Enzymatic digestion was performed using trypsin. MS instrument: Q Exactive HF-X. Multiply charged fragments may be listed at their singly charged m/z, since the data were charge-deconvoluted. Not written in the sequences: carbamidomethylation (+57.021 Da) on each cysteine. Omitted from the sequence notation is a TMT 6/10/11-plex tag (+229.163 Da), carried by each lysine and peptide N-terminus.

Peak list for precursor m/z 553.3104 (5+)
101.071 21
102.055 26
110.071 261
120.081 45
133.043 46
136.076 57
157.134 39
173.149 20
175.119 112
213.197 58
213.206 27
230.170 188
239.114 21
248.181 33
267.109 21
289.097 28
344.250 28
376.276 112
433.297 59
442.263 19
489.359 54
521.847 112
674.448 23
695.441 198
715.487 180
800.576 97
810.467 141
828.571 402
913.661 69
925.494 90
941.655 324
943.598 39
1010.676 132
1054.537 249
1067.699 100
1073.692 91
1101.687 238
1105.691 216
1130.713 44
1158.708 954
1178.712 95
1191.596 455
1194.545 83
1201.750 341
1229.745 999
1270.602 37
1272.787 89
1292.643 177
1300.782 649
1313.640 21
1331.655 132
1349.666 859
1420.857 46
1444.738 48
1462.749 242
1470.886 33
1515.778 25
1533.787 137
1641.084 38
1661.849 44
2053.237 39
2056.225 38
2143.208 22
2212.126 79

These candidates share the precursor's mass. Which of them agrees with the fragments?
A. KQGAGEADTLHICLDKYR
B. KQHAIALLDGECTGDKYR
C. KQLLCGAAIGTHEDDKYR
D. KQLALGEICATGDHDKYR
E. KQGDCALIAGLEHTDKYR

The answer is C. For the b and y ions, the match counts are 4 for A, 4 for B, 19 for C, 5 for D and 4 for E.

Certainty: firm
Explained peaks: 101.071 [immonium Q], 102.055 [immonium E], 110.071 [immonium H], 133.043 [immonium C(cam)], 136.076 [immonium Y], 175.119 [y1], 230.170 [tag ion], 239.114 [internal TH], 267.109 [internal HE], 289.097 [internal CGA], 695.441 [y3], 715.487 [b2], 800.576 [a3], 810.467 [y4], 828.571 [b3], 913.661 [a4], 925.494 [y5], 941.655 [b4], 1054.537 [y6], 1073.692 [a5], 1101.687 [b5], 1130.713 [a6], 1158.708 [b6], 1191.596 [y7], 1201.750 [a7], 1229.745 [b7], 1272.787 [a8], 1292.643 [y8], 1300.782 [b8], 1331.655 [y9-H2O], 1349.666 [y9], 1444.738 [y10-H2O], 1462.749 [y10], 1470.886 [b10], 1515.778 [y11-H2O], 1533.787 [y11], 1661.849 [y13]